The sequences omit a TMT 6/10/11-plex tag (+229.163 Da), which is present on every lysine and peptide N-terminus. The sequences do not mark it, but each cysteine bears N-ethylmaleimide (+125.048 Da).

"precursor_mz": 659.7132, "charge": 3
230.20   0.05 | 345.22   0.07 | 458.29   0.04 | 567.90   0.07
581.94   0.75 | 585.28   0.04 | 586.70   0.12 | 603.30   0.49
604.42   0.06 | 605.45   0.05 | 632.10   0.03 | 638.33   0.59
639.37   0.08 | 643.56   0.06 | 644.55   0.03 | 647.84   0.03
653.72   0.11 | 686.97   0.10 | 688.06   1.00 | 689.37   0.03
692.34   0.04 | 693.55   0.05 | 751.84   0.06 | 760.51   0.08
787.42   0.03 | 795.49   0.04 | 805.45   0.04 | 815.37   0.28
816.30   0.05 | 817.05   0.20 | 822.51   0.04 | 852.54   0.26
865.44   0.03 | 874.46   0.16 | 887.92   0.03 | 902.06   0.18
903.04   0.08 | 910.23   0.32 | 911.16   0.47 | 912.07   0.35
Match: DLFSLKPDQSNVR
Estimated confidence: confident, 99%
Other contenders: none
Mods: only the fixed ones
Error: +4.1 ppm
Matched intensity: 61%
From protein: Solute carrier family 12 member 7 (Slc12a7, Q9WVL3)
Protein positions: 1003-1015
Taxon: Mus musculus
Order taken from the database: P7-D8, Q9-S10
Peak identities: {"688.06": "b8++", "581.94": "b6++", "603.30": "y5", "815.37": "y7", "852.54": "b11++", "817.05": "y12++", "902.06": "b12++", "586.70": "y8++", "653.72": "parent-H2O+++", "686.97": "y10++", "760.51": "y11++", "345.22": "b1", "643.56": "y9++", "604.42": "y5 isotope", "816.30": "y7 isotope", "585.28": "y5-H2O", "795.49": "b10++", "805.45": "b5", "692.34": "b4", "787.42": "b5-H2O"}

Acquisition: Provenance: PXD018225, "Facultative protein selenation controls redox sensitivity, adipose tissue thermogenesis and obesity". The analysed material came from Mus musculus. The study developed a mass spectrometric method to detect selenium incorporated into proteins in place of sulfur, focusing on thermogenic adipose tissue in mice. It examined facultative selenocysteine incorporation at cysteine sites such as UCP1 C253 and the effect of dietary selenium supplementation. Digested with trypsin. The instrument was LTQ Orbitrap Velos, and the fragmentation method was CID. The fragment scans are low resolution (about ±0.5 m/z).